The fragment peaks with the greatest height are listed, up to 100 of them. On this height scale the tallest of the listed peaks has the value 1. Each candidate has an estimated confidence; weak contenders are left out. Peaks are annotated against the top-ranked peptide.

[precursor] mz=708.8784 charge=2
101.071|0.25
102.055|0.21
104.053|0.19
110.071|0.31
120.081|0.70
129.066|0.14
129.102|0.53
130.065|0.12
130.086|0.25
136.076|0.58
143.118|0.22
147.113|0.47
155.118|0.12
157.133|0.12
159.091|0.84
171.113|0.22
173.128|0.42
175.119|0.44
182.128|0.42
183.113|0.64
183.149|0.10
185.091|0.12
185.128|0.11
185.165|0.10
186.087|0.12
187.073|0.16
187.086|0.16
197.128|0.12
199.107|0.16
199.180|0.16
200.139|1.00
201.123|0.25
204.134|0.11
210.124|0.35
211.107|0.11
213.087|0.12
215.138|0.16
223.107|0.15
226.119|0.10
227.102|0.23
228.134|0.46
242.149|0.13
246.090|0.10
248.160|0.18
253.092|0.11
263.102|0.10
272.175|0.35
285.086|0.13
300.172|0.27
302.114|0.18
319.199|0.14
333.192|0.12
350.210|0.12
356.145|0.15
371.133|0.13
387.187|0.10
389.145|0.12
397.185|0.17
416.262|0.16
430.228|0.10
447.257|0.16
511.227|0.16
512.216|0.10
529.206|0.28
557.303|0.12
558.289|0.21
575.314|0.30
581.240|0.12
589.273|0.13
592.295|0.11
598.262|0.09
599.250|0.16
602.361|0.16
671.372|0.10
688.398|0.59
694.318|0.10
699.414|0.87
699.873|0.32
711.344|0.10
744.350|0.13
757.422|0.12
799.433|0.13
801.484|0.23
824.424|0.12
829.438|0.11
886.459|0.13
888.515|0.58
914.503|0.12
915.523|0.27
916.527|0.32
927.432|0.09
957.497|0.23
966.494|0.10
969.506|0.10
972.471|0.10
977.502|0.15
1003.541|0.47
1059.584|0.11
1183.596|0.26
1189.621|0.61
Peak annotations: a1 at 101.071, y1-H2O at 129.102, y1-NH3 at 130.086, y1 at 147.113, W immonium at 159.091, a2 at 200.139, b2-H2O at 210.124, b2-NH3 at 211.107, b2 at 228.134, y2 at 248.160, y3 at 319.199, internal-WDS-H2O at 371.133, internal-WDS at 389.145, b3-NH3 at 397.185, y4-NH3 at 430.228, y4 at 447.257, b4-H2O at 511.227, b4-NH3 at 512.216, y5-H2O at 557.303, y5-NH3 at 558.289, y5 at 575.314, b5-H2O at 598.262, b5-NH3 at 599.250, y6-NH3 at 671.372, y6 at 688.398, precursor-H2O^2 at 699.873, b6-H2O at 711.344, y7 at 801.484, b7-H2O at 824.424, y8 at 888.515, y9 at 1003.541, y10 at 1189.621
Possible identities: {"QVWDSIIQQATK": "confident"}
Precursor mass error: +1.0 ppm
Bonds covered: 10 of 11

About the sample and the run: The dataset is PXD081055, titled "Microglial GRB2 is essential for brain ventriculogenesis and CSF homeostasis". Organism: Mus musculus. Sample details: material: whole brain; genotype: wild type (Grb2 fl/fl control). The sample was digested using trypsin. Which instrument and fragmentation? Q Exactive Plus and HCD.